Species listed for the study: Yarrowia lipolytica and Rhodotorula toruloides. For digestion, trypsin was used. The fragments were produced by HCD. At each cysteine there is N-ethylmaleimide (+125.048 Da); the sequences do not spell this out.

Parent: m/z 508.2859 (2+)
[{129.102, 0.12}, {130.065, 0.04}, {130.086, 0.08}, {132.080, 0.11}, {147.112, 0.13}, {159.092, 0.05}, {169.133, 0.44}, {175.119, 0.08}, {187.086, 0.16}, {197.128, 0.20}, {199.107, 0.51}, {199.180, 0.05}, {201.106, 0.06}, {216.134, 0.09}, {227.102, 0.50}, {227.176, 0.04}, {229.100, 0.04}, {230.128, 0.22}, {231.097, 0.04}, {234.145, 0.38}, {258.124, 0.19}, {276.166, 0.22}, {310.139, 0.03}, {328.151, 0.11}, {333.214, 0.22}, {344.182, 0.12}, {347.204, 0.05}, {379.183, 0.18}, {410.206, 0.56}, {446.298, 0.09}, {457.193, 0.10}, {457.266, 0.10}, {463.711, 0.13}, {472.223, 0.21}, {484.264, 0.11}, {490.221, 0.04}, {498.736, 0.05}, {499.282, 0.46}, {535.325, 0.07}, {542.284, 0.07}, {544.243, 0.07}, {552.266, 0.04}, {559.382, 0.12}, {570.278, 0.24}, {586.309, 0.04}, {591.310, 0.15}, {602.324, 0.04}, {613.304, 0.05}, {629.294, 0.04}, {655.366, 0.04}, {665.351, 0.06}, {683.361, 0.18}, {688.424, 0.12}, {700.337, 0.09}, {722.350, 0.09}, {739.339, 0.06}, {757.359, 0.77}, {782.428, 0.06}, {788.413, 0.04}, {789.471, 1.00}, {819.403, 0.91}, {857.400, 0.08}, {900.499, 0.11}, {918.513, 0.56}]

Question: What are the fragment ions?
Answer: 147.112 is y1 +K, 234.145 is y2 +S, 333.214 is y3 +V, 446.298 is y4 +I, 559.382 is y5 +L, 688.424 is y6 +E, 789.471 is y7 +T, 918.513 is y8 +E, 227.102 is b2 +PE, 328.151 is b3 +T, 457.193 is b4 +E, 570.278 is b5 +L, 683.361 is b6 +I, 782.428 is b7 +V, 129.102 is y1-H2O, 130.086 is y1-NH3, 216.134 is y2-H2O, 900.499 is y8-H2O, 310.139 is b3-H2O, 552.266 is b5-H2O, 665.351 is b6-H2O, 199.107 is a2, 542.284 is a5, 655.366 is a6, 499.282 is precursor-H2O++, 199.180 is internal LI-CO, 227.176 is internal LI, 231.097 is internal ET, 344.182 is internal TEL, 457.266 is internal TELI

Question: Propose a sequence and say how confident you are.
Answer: PETELIVSK (near certain, 99%)

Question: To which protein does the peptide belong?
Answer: Translation initiation factor eIF-5 (Rt10032_c17g5885, A0A511KNA7, Rhodotorula toruloides), residues 106 to 114; number of other genes with the same peptide: 2.